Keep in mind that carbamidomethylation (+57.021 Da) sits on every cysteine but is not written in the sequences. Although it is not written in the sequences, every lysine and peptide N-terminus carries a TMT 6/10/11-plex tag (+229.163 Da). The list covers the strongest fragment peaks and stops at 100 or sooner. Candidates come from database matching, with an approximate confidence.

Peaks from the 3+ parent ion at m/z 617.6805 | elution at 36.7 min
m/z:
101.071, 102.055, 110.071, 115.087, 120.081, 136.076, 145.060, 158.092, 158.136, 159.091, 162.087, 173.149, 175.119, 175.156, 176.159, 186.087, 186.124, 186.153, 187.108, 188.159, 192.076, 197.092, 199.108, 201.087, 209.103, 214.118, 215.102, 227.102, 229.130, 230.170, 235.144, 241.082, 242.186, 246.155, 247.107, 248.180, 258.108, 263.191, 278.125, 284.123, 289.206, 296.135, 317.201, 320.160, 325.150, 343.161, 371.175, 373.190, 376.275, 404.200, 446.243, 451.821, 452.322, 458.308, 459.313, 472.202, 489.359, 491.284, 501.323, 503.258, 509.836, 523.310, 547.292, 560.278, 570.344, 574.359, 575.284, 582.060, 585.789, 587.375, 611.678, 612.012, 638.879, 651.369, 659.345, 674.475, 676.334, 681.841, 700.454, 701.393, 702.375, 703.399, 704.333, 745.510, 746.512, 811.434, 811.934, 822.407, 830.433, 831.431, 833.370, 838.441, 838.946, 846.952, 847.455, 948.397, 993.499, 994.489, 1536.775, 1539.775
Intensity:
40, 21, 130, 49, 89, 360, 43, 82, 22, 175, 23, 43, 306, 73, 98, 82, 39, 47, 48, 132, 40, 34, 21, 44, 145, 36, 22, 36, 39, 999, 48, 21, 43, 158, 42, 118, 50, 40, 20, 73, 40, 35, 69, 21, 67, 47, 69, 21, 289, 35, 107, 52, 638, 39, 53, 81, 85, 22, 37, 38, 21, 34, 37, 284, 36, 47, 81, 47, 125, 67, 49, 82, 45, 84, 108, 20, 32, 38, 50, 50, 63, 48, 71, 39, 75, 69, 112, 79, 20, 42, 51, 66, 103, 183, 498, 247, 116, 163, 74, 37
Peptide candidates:
1. SEEEEDGKLK | firm
Chemical formula: C71[13C]12H138N15[15N]3O28 | Monoisotopic mass: 1850.0242 Da | Precursor error: -2.4 ppm | Backbone bonds with an ion: 8 of 9 | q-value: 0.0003 | Taxon: Mus musculus | Neutral mass: 1850.020 Da | Residues the ladder does not order: G7-K8
Fragment annotation:
mz,ion
230.170,intact tag
452.322,y4++
376.275,y1
948.397,b6
446.243,b2
489.359,y2
612.012,parent-H2O+++ M+1
575.284,b3
704.333,b4
317.201,b1
833.370,b5
611.678,parent-H2O+++
703.399,y8++
574.359,y6++
638.879,y7++
289.206,a1
681.841,b8++
547.292,a3
501.323,y5-NH3++
676.334,a4
509.836,y5++
102.055,immonium E

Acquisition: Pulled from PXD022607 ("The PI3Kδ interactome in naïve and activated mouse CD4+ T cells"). Source species: Mus musculus. Sample conditions: material: CD4+ T cell blasts; extract: streptavidin affinity purification; mixed: p110δ-AviTag vs control pull-down, unstimulated vs TCR-stimulated. Cleavage enzyme: trypsin. Instrument used: Q Exactive Plus. Fragmentation used: HCD.